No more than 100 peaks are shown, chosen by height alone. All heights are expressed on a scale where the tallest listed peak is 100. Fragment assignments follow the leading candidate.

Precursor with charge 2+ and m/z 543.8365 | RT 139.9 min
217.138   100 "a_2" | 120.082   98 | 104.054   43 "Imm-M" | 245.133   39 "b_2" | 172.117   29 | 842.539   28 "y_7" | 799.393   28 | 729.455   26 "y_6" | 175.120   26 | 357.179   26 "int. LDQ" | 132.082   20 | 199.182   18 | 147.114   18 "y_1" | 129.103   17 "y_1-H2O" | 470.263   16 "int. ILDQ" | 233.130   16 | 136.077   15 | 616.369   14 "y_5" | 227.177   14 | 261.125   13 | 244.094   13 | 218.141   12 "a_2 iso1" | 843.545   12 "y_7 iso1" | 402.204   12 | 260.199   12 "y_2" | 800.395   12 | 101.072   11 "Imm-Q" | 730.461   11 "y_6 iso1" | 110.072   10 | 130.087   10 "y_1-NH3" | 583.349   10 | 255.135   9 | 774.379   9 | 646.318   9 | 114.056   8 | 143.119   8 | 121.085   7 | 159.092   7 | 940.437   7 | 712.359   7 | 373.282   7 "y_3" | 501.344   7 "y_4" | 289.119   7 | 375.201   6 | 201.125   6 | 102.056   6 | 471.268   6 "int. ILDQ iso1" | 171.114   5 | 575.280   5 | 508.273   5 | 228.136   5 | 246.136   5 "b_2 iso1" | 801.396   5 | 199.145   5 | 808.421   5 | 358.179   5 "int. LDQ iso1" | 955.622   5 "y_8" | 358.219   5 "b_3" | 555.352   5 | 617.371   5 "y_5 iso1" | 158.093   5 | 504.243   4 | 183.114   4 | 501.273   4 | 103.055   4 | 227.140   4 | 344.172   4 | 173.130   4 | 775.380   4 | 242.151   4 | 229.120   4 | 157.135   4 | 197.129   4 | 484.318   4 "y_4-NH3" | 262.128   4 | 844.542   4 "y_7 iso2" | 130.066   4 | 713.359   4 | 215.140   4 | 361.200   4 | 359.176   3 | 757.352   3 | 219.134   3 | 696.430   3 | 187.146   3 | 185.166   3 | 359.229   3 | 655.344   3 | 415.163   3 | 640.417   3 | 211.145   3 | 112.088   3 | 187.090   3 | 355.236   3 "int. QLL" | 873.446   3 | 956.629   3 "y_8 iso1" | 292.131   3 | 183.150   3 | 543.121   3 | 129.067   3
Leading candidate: MLILDQLLK
Probability: 99%
Molecular formula: C50H91N11O13S
Monoisotopic mass: 1085.6519 Da
Matched intensity: 43%
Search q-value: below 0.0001
Species: Candida albicans
Residues whose order the peaks leave open: none

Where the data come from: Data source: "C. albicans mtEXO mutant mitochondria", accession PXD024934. Origin (species): Candida albicans. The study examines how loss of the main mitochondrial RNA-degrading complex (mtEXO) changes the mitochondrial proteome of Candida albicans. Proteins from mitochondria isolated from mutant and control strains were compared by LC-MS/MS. Sample details: material: isolated mitochondria; extract: FASP trypsin digest. Protease for the digest: trypsin. For these measurements the instrument was LTQ Orbitrap Elite and fragmentation was done by HCD.